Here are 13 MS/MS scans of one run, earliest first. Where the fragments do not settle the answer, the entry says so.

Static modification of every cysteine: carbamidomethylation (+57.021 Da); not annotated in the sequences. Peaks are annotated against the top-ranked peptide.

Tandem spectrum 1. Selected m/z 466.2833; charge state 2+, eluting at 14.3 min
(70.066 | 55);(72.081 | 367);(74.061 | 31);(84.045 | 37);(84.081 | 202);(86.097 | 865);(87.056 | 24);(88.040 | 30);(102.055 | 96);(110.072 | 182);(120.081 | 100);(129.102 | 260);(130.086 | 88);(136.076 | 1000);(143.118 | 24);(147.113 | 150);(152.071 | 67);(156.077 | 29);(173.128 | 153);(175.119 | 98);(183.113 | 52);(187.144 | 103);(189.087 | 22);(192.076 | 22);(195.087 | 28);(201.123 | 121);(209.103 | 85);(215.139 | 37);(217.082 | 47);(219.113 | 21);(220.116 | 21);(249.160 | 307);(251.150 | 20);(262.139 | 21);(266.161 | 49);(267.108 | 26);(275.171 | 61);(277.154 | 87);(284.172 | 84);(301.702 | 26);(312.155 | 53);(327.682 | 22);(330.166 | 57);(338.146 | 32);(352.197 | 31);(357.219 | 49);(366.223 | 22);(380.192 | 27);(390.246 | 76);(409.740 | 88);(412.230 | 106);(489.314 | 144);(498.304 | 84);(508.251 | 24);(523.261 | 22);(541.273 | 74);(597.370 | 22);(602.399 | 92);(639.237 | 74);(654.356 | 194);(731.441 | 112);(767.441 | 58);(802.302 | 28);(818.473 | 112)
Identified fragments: 175.12 y1 +R; 390.25 y3 +SK; 489.31 y4 +V; 602.40 y5 +L; 301.70 y5++; 731.44 y6 +E; 366.22 y6++; 818.47 y7 +S; 409.74 y7++; 201.12 b2 +LS; 330.17 b3 +E; 357.22 y6-H2O++; 183.11 b2-H2O; 312.16 b3-H2O; 173.13 a2; 72.08 imm(V); 84.05 imm(E-H2O); 84.08 imm(K-NH3); 86.10 imm(L/I); 102.06 imm(E)
Proposed peptide: LSELVSKR (very likely, 90%)
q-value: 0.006
Protein: NADH dehydrogenase (Quinone) (Cthe_0429, A3DCI8)
Species: Acetivibrio thermocellus
Measured neutral mass: 930.552 Da

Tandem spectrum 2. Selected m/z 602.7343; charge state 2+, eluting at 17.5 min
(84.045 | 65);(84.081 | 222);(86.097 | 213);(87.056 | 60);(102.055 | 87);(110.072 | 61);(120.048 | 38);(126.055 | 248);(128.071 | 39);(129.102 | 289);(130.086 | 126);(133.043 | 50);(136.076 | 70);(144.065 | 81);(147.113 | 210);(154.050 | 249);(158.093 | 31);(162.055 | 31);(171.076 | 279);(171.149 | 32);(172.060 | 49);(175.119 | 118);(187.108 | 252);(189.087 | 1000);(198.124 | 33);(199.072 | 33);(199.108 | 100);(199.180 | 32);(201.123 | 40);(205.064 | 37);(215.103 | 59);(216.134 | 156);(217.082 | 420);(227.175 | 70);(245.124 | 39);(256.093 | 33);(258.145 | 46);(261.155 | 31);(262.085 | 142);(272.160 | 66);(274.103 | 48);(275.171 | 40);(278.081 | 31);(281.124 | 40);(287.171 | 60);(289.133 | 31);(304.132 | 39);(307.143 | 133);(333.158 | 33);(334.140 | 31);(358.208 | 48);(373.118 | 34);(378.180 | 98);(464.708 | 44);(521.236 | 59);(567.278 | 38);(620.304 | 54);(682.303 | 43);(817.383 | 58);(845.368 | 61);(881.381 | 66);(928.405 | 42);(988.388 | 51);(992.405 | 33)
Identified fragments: nothing assigned
Proposed peptide: no confident match
Measured neutral mass: 1203.454 Da

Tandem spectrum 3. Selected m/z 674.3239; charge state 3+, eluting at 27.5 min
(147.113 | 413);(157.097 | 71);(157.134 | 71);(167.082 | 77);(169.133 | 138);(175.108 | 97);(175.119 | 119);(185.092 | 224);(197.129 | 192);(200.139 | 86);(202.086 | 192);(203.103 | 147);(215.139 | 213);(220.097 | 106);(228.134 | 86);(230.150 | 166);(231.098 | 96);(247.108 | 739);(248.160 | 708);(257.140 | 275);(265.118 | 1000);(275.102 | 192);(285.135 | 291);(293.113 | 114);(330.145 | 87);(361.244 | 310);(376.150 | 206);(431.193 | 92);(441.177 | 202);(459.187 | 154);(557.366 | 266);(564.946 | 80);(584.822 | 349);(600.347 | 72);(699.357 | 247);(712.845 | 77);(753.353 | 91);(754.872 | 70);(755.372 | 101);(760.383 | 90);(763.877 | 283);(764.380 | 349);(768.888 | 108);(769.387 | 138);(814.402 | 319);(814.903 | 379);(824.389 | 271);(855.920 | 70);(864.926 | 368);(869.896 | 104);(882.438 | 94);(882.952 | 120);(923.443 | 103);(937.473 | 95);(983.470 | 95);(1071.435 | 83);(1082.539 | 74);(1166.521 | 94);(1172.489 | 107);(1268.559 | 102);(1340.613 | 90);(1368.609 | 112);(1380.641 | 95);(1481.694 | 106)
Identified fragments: 147.11 y1 +K; 248.16 y2 +T; 361.24 y3 +L; 557.37 y5 +PV; 584.82 y9++; 699.36 y11++ +ND; 763.88 y12++ +E; 814.40 y13++ +T; 864.93 y14++ +T; 293.11 b2 +EY; 230.15 y2-H2O; 754.87 y12-H2O++; 855.92 y14-H2O++; 275.10 b2-H2O; 376.15 b3-H2O; 265.12 a2; 169.13 internal PV-CO; 175.11 internal TT-CO; 185.09 internal TT-H2O; 197.13 internal PV; 203.10 internal TT; 215.14 internal LT; 231.10 internal TE; 755.37 y12-H2O++ M+1; 764.38 y12++ M+1; 814.90 y13++ M+1
Proposed peptide: EYTTENDERYYPVLTK (near certain, 99%)
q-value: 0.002
Protein: UDP-galactopyranose mutase (glf, B5Y7Q4)
Species: Coprothermobacter proteolyticus
Measured neutral mass: 2019.950 Da
Probably co-isolated: HITTGEGGAIVTNSEELYK, charge 3, m/z 673.67; its peaks: 753.35 b8; 824.39 b9; 937.47 b10; 983.47 y8; 1082.54 y9

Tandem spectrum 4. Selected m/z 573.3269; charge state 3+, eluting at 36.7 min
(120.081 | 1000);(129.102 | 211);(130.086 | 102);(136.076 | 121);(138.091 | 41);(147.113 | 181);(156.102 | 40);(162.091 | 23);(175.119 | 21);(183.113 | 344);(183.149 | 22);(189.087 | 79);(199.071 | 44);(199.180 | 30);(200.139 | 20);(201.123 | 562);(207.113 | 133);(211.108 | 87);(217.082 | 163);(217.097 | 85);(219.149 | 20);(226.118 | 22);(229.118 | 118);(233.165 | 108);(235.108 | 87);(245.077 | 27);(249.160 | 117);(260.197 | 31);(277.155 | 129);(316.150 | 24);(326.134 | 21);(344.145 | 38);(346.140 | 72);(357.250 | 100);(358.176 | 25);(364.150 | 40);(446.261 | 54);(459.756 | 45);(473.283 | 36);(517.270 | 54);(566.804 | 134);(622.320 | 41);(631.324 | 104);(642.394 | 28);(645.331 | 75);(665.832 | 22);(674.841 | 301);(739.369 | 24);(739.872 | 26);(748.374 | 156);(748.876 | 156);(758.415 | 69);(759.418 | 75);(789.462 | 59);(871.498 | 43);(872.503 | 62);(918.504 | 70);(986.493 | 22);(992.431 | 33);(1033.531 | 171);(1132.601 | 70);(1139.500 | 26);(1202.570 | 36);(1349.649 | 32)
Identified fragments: nothing assigned
Proposed peptide: unassigned
Measured neutral mass: 1716.959 Da

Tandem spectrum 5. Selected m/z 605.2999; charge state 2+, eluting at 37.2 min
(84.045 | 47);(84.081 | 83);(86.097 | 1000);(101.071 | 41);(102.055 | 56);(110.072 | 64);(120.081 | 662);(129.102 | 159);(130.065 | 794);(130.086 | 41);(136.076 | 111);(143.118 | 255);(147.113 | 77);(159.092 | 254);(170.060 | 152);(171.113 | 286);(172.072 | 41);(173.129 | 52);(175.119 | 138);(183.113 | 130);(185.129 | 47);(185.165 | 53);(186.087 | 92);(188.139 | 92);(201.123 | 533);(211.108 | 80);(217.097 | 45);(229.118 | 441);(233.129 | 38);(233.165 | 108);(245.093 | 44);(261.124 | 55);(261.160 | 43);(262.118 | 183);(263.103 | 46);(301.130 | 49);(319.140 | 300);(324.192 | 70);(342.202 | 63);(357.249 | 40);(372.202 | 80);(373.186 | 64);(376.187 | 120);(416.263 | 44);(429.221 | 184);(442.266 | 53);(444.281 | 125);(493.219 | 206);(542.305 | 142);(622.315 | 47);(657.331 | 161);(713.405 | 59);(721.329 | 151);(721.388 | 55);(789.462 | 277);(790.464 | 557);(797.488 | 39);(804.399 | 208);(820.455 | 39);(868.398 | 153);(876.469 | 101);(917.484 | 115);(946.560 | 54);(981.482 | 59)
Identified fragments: 175.12 y1 +R; 493.22 y5; 721.33 y7 +DI; 868.40 y8 +F; 981.48 y9 +I; 229.12 b2 +EV; 342.20 b3 +I; 372.20 y4-CH4SO; 429.22 y5-CH4SO; 542.31 y6-CH4SO; 657.33 y7-CH4SO; 804.40 y8-CH4SO; 917.48 y9-CH4SO; 211.11 b2-H2O; 324.19 b3-H2O; 102.06 a1; 201.12 a2; 172.07 internal GGG; 376.19 internal IFD; 84.05 imm(E-H2O); 86.10 imm(L/I); 120.08 imm(F)
Proposed peptide: EVIFDIGGGM[Oxidation]R (likely, 65%) or another sequence or form (long shot, 35%)
Measured neutral mass: 1208.585 Da

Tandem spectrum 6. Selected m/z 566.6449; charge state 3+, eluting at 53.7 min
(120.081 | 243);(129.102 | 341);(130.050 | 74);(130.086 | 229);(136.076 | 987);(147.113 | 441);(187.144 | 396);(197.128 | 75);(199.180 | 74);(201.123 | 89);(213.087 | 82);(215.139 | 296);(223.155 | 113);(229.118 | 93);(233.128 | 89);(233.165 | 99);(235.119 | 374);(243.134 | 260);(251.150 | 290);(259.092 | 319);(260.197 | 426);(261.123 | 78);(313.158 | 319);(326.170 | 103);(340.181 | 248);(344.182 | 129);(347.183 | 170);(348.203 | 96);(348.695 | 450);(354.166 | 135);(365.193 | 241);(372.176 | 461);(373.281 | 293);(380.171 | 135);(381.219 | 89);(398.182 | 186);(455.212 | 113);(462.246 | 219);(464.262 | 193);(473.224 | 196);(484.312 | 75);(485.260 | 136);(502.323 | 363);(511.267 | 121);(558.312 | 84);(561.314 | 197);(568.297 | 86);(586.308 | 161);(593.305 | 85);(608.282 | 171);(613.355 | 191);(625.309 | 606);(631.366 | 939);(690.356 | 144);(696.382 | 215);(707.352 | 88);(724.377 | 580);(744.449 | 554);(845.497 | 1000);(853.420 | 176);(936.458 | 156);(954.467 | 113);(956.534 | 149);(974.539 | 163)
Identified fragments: nothing assigned
Proposed peptide: unidentified
Measured neutral mass: 1696.913 Da

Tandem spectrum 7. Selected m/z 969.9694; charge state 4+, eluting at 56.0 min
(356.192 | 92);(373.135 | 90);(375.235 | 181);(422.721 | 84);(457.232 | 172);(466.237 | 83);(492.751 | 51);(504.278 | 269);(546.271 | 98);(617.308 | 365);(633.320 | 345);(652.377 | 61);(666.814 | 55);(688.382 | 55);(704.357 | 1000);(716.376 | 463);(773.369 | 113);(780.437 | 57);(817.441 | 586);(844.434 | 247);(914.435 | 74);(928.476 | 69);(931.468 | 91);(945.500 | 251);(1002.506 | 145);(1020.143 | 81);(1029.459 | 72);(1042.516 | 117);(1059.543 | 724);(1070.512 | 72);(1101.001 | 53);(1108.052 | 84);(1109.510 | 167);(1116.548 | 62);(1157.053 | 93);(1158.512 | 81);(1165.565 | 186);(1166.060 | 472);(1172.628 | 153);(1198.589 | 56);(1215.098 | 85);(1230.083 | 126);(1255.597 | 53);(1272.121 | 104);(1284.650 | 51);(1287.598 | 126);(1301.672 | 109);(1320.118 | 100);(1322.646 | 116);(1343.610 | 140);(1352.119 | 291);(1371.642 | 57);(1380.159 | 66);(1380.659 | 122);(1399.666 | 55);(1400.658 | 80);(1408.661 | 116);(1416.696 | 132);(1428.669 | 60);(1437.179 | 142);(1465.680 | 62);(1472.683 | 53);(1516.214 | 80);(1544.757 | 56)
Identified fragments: nothing assigned
Proposed peptide: none found
Measured neutral mass: 3875.848 Da

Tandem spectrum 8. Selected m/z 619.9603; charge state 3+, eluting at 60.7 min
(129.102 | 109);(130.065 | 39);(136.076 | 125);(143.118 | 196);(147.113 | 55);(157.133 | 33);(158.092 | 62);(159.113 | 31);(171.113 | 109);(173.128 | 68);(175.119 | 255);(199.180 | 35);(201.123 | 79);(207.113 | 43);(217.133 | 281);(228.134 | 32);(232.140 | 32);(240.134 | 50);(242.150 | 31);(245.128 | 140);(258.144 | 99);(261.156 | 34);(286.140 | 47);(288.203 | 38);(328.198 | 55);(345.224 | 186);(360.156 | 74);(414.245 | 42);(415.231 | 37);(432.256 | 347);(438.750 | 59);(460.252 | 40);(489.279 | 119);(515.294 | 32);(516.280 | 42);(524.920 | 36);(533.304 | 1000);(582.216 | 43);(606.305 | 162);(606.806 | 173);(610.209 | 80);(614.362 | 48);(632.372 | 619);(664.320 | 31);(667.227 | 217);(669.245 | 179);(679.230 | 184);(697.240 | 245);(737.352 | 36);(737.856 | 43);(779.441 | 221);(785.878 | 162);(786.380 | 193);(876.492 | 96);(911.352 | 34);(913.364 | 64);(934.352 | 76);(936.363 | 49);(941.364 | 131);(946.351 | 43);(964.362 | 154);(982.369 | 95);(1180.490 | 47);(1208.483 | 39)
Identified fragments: nothing assigned
Proposed peptide: none found
Measured neutral mass: 1856.859 Da

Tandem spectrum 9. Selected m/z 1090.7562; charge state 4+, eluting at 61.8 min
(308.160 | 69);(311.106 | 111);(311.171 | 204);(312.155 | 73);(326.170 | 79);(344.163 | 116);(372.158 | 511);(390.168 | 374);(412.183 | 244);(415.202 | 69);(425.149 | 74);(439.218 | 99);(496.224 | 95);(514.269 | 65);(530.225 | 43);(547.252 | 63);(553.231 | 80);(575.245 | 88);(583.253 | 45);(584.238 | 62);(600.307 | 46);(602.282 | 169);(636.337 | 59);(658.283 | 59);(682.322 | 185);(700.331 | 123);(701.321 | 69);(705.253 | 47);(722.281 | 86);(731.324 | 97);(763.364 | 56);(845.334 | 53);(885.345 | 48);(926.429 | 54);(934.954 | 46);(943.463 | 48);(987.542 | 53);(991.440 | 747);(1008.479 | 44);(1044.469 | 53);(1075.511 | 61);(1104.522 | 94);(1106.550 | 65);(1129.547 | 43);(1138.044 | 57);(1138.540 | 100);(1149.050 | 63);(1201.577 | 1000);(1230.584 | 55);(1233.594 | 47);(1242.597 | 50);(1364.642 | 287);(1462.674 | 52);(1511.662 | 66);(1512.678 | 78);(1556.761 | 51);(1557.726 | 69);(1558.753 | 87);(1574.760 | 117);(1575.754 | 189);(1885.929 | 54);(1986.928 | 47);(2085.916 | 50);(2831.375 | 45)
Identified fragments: nothing assigned
Proposed peptide: no confident match
Measured neutral mass: 4358.996 Da

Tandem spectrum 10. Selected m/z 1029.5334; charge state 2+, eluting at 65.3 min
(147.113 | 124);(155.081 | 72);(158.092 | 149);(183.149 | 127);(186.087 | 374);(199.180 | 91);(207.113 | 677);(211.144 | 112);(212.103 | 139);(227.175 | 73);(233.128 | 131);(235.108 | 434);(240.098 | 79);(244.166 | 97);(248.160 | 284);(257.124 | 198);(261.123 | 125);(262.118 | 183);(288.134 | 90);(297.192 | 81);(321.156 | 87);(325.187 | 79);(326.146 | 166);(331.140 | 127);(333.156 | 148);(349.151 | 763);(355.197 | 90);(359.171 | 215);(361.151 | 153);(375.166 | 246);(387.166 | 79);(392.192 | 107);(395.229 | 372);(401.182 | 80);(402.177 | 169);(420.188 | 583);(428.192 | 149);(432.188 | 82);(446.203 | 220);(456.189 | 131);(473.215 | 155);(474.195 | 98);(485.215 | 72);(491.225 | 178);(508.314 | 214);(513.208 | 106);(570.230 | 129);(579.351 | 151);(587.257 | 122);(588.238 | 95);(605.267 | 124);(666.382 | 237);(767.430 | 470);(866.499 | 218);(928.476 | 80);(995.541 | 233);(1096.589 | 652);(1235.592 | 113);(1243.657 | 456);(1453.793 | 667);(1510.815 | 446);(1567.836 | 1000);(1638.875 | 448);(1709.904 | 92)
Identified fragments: nothing assigned
Proposed peptide: none found
Measured neutral mass: 2057.052 Da

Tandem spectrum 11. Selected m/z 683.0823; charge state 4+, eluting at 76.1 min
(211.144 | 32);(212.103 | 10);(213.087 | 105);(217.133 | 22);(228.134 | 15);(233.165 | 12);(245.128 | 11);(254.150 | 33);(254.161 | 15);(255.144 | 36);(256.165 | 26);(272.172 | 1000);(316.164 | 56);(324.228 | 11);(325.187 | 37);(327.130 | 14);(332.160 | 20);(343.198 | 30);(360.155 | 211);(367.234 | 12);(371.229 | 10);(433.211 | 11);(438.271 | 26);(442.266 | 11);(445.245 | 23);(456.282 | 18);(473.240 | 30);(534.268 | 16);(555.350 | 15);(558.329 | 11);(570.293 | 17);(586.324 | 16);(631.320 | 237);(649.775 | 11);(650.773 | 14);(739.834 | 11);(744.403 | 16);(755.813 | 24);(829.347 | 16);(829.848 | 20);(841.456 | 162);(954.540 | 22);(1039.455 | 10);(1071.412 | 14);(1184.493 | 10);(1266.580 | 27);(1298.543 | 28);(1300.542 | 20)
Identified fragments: nothing assigned
Proposed peptide: no reliable match
Measured neutral mass: 2728.300 Da

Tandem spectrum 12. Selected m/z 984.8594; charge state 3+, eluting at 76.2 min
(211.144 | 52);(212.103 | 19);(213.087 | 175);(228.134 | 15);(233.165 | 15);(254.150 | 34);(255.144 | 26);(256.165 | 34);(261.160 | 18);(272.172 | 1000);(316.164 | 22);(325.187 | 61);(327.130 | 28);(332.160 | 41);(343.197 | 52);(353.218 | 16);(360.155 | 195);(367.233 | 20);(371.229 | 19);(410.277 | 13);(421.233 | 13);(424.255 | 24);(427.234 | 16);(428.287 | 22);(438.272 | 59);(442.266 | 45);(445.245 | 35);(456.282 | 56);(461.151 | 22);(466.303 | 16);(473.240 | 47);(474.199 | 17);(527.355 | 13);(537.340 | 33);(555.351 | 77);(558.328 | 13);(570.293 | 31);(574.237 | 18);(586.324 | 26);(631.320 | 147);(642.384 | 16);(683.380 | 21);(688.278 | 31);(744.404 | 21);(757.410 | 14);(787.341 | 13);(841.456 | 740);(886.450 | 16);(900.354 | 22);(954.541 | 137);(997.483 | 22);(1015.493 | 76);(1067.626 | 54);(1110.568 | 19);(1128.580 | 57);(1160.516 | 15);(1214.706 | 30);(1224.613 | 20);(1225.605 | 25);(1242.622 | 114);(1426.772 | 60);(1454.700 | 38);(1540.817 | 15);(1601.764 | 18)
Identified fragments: 256.17 b3 +AIA; 343.20 b4 +S; 456.28 b5 +L; 555.35 b6 +V; 642.38 b7 +S; 757.41 b8 +D; 886.45 b9 +E; 1015.49 b10 +E; 1128.58 b11 +L; 1242.62 b12 +N; 1454.70 b14 +PD; 1601.76 b15 +F; 325.19 b4-H2O; 438.27 b5-H2O; 537.34 b6-H2O; 997.48 b10-H2O; 1110.57 b11-H2O; 1224.61 b12-H2O; 1225.61 b12-NH3; 428.29 a5; 527.36 a6
Proposed peptide: AIASLVSDEELNPDFILPLPFDPRVGK (very likely, 90%)
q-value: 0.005
Protein: Malic protein NAD-binding protein (Cthe_0344, A3DCA3)
Species: Acetivibrio thermocellus
Measured neutral mass: 2951.556 Da

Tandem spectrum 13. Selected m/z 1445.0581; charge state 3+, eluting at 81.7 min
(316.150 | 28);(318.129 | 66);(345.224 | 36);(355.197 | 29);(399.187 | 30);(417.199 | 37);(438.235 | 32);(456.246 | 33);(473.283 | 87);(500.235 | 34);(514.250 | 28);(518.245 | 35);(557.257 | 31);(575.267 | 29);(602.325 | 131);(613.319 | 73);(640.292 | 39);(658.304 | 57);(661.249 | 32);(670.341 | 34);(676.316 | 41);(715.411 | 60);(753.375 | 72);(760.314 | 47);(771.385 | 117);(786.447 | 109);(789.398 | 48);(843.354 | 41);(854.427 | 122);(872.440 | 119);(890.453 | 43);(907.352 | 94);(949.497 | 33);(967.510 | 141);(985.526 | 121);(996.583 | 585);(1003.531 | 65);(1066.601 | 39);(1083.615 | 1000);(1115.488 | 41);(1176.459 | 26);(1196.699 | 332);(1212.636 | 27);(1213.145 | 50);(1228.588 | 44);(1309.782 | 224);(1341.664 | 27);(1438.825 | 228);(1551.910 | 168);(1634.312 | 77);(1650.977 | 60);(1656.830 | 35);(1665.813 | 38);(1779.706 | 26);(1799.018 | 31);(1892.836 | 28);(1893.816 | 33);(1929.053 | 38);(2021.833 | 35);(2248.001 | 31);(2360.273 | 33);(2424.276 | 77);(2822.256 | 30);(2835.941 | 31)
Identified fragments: nothing assigned
Proposed peptide: no reliable match
Measured neutral mass: 4332.152 Da

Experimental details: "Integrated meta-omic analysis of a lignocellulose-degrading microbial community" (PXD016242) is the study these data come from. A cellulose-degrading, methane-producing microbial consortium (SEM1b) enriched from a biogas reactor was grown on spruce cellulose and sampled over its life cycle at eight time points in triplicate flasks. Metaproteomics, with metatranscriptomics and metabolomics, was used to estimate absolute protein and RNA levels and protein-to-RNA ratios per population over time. The sample: organism: SEM1b microbial consortium (Ruminiclostridium thermocellum, Coprothermobacter proteolyticus, Methanothermobacter thermautotrophicus and others); material: cells from culture; medium: spruce cellulose medium; time: 23 h. The protease used was trypsin. Peptides were fragmented with HCD and the spectra were recorded on Q Exactive.